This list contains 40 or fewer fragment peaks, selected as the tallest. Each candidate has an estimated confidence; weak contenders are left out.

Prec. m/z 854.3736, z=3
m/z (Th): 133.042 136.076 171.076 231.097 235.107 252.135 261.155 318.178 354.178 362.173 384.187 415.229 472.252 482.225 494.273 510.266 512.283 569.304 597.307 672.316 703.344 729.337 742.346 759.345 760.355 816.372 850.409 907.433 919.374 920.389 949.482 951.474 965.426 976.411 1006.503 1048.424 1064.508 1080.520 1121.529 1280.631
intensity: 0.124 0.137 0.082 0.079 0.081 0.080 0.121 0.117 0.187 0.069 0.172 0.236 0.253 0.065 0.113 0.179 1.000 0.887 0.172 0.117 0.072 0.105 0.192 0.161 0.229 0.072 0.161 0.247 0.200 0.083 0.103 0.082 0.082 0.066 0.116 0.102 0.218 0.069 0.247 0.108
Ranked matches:
1. [Carbamidomethyl]-VPAGQSYFVDFGSTEC[Carbamidomethyl]SC[Carbamidomethyl]PPGGGK | 70%
Observed mass: 2560.099 Da
Marked peaks: 133.042: C(cam) immonium, 136.076: Y immonium, 231.097: internal TE, 252.135: internal PPG, 261.155: y3, 318.178: y4, 354.178: internal PAGQ, 362.173: internal FVD, 415.229: y5, 510.266: b5, 512.283: y6, 569.304: a6, 597.307: b6, 672.316: y7, 742.346: b7-H2O, 759.345: y8, 760.355: b7, 907.433: b8, 919.374: y9, 1006.503: b9, 1048.424: y10, 1121.529: b10

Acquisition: The sample originates from Mus musculus. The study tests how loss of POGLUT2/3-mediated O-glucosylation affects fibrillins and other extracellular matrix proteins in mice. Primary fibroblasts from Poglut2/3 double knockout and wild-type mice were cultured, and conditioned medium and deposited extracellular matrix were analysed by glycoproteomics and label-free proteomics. The sample was digested using trypsin. Recorded with HCD fragmentation (instrument: Q Exactive).